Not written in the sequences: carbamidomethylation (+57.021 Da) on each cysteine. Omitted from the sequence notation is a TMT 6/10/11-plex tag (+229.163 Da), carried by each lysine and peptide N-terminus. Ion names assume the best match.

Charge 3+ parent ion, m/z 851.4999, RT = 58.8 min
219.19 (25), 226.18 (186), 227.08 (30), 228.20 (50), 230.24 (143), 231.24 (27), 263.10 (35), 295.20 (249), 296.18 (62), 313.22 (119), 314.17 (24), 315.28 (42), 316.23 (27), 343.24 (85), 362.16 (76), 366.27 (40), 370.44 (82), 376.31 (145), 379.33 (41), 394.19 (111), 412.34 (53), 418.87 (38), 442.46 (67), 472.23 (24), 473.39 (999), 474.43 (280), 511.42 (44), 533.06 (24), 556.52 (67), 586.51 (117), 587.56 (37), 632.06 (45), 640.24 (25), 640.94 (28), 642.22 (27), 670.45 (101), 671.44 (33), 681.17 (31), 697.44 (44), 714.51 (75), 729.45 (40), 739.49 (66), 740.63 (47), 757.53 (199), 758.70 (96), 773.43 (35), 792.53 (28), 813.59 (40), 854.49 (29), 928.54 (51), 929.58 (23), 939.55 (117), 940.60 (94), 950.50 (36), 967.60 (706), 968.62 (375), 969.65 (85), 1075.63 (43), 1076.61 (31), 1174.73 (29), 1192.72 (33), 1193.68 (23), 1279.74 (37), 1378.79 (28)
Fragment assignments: 376.31 y1, 473.39 y2, 586.51 y3, 714.51 y4, 813.59 y5, 928.54 y6, 1075.63 y7, 343.24 b1, 442.46 b2, 556.52 b3, 670.45 b4, 757.53 b5, 854.49 b6, 967.60 b7, 1192.72 b9, 1279.74 b10, 1378.79 b11, 315.28 a1, 729.45 a5, 939.55 a7, 474.43 y2 isotope, 587.56 y3 isotope, 671.44 b4 isotope, 758.70 b5 isotope, 929.58 y6 isotope, 968.62 b7 isotope, 1076.61 y7 isotope, 1193.68 b9 isotope
Hits:
  LVNNSPLPQSVVFDVQIPK: 99%
Mods: only the fixed ones
Calculated mass: 2551.4780 Da
Backbone bonds with an ion: 17 of 18
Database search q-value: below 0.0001
Protein: Inter-alpha-trypsin inhibitor heavy chain H2 (Itih2, Q61703)
Protein positions: 94-112
Measured neutral mass: 2551.478 Da
Order taken from the database: P8-Q9

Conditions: The sample was sourced from Mus musculus. Enzyme: trypsin. Instrument | Orbitrap Eclipse. Fragment m/z values are accurate only to about 0.5.